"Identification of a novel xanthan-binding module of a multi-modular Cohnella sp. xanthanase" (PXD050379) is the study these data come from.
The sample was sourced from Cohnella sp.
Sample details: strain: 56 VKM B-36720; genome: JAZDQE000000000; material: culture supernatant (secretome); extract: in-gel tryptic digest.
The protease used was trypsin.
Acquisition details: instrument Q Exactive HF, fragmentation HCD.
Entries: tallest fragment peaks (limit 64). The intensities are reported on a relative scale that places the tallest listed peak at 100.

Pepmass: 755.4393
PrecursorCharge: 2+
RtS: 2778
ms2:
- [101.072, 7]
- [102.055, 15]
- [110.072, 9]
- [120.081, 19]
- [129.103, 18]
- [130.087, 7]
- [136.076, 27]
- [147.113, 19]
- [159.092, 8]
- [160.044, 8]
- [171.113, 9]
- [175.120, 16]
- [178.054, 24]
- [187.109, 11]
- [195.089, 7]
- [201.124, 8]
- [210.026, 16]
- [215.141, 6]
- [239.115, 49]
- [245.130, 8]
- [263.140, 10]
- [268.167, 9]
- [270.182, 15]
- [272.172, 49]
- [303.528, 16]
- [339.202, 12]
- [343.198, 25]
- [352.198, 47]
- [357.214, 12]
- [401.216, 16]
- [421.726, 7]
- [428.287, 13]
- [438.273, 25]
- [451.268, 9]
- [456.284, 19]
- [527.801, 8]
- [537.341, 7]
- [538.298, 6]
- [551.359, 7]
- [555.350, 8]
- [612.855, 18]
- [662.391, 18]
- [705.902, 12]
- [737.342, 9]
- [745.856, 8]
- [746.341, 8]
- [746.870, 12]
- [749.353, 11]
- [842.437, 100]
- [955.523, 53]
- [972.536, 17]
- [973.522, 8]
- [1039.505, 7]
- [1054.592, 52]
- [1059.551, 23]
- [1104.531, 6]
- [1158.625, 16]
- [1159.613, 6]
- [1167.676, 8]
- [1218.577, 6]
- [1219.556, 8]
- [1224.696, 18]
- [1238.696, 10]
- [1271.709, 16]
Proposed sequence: VSVGIVLPTKDEPR
Conf.: very high, 99%
Mods: none; Mass error: +5.2 ppm; Backbone bonds with an ion: 10 of 13; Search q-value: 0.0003; From protein: Sugar ABC transporter substrate-binding protein (chvE, A0ABT6TLF7); Observed mass: 1508.864 Da
Fragment assignments: [(102.06, "imm(E)"), (171.11, "GI internal"), (175.12, "y1+"), (187.11, "b2+"), (268.17, "b3-H2O+"), (270.18, "VGI internal"), (272.17, "y2+"), (343.20, "b4+"), (357.21, "SVGI internal"), (401.22, "y3+"), (421.73, "y7++"), (428.29, "a5+"), (438.27, "b5-H2O+"), (456.28, "b5+"), (527.80, "y9++"), (537.34, "b6-H2O+"), (555.35, "b6+"), (612.86, "y11++"), (662.39, "y12++"), (705.90, "y13++"), (842.44, "y7+"), (955.52, "y8+"), (1054.59, "y9+"), (1167.68, "y10+"), (1224.70, "y11+"), (1238.70, "b12+")]